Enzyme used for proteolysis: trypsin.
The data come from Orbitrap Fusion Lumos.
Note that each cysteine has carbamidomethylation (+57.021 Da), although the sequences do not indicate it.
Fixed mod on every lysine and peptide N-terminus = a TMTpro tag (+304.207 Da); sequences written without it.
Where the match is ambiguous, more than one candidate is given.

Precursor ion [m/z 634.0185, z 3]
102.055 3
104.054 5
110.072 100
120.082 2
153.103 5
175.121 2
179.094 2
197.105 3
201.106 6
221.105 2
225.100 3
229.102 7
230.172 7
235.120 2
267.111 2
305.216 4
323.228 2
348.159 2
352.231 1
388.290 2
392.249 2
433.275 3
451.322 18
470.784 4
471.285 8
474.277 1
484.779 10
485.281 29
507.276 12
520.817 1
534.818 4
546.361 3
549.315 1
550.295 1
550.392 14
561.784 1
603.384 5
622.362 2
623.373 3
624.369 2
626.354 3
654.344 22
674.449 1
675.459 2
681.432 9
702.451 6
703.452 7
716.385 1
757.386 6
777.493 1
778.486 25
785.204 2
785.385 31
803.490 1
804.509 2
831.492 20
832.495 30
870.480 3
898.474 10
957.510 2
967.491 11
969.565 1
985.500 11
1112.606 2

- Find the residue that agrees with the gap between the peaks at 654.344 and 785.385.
  Gap: 131.041 | Match: methionine (M) | Residue mass: 131.040

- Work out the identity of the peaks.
  104.054 = imm(M) | 110.072 = imm(H) | 120.082 = imm(F) | 197.105 = internal-SH-CO | 201.106 = internal-PM-CO | 225.100 = internal-SH | 229.102 = internal-PM | 235.120 = internal-HP | 305.216 = cleaved tag | 392.249 = b1+ | 451.322 = y1+ | 507.276 = b2+ | 550.392 = y2+ | 561.784 = b7++ | 626.354 = a3+ | 654.344 = b3+ | 681.432 = y3+ | 757.386 = a4+ | 778.486 = y4+ | 785.385 = b4+ | 870.480 = a5+ | 898.474 = b5+ | 957.510 = a6+ | 967.491 = b6-H2O+ | 985.500 = b6+

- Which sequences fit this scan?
  SDFMISHPMVK
Estimated probability: 0.99

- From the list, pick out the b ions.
  b1, b2, b3, b4, b5, b6 and b7.

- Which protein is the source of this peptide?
  Jouberin (Ahi1, Q8K3E5), residues 207 to 217.

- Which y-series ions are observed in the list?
  y1, y2, y3 and y4.